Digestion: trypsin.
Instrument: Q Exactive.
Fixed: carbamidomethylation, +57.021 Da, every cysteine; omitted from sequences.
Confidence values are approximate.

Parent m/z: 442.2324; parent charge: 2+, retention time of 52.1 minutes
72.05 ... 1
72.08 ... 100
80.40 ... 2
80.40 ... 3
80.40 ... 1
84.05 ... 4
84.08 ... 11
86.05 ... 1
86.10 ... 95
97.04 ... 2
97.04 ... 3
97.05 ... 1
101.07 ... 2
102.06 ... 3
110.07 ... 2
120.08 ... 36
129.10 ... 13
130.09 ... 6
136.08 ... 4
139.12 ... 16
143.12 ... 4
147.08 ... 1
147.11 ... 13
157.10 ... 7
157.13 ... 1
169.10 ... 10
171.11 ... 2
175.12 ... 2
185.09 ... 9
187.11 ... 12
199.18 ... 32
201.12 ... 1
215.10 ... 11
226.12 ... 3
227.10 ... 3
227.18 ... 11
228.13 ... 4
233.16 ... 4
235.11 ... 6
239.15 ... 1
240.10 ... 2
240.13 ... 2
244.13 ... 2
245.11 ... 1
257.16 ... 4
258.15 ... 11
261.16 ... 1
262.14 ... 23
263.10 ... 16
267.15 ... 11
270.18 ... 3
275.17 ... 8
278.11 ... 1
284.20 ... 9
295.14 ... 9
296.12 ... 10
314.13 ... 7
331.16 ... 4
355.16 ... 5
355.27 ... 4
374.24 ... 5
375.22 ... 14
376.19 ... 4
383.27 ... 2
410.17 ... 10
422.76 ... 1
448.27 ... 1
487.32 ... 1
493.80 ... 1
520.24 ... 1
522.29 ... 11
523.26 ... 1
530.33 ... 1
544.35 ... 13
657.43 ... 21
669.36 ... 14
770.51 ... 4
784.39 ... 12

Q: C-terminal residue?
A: Lysine (K).

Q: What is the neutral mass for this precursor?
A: (m/z − 1.00728) × 2 = 882.450 Da.

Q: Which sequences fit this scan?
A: VDFFIDK (prob. 99%)

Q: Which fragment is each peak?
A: 72.08 (Imm-V), 84.08 (Imm-K-NH3), 86.10 (Imm-L/I), 120.08 (Imm-F), 129.10 (y(1)-H2O), 130.09 (y(1)-NH3), 147.11 (y(1)), 187.11 (a(2)), 215.10 (b(2)), 233.16 (int(FI-CO)), 235.11 (int(DF-CO)), 244.13 (y(2)-H2O), 245.11 (y(2)-NH3), 261.16 (int(FI)), 262.14 (y(2)), 263.10 (int(DF)), 267.15 (int(FF-CO)), 295.14 (int(FF)), 375.22 (y(3)), 376.19 (int(FID)), 410.17 (int(DFF)), 522.29 (y(4)), 523.26 (int(DFFI)), 669.36 (y(5)), 784.39 (y(6))

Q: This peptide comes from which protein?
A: D-alanine--D-alanine ligase (ddl, A0A0B7GXS3, Treponema phagedenis), residues 302 to 308 (not unique: other genes encoding it, 3).

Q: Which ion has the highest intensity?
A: That peak, m/z 72.08, is Imm-V: the immonium ion of valine.